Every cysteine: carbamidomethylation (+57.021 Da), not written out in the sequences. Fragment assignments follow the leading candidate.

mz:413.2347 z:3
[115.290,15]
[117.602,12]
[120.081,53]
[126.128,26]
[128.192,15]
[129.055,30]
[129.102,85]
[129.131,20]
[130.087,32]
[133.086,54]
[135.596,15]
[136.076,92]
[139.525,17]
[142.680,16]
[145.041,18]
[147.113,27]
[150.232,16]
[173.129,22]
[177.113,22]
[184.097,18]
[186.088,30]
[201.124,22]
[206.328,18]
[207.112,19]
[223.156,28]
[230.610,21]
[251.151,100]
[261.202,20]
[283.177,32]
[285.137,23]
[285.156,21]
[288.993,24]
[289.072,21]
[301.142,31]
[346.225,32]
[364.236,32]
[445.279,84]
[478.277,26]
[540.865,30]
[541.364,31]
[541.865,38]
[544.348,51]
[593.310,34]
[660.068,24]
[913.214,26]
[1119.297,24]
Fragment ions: {"y1 +K": 147.113, "y4 +ANI": 445.279, "y5 +V": 544.348, "b2 +HL": 251.151, "b3 +L": 364.236, "b4 +N": 478.277, "b5 +D": 593.310, "y1-H2O": 129.102, "y1-NH3": 130.087, "b3-H2O": 346.225, "a2": 223.156, "internal VAN": 285.156}
Top hit: HLLNDTVANIK
ID confidence: very strong
Elemental formula: C54H92N16O17; Calculated monoisotopic mass: 1236.6826 Da; Precursor mass error: -0.3 ppm; Bonds covered: 7 of 10; Protein: TOG domain-containing protein (PBANKA_1337500, A0A509AS96); Species: Plasmodium berghei; Measured neutral mass: 1236.682 Da; Order not shown by the fragments: H1-L2, A8-I10

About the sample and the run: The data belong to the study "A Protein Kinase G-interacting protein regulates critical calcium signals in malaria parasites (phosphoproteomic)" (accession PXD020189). This one is from Plasmodium berghei ANKA. Sample conditions: strain: ANKA. Protein cleavage by trypsin. These spectra were measured on Orbitrap Fusion Lumos.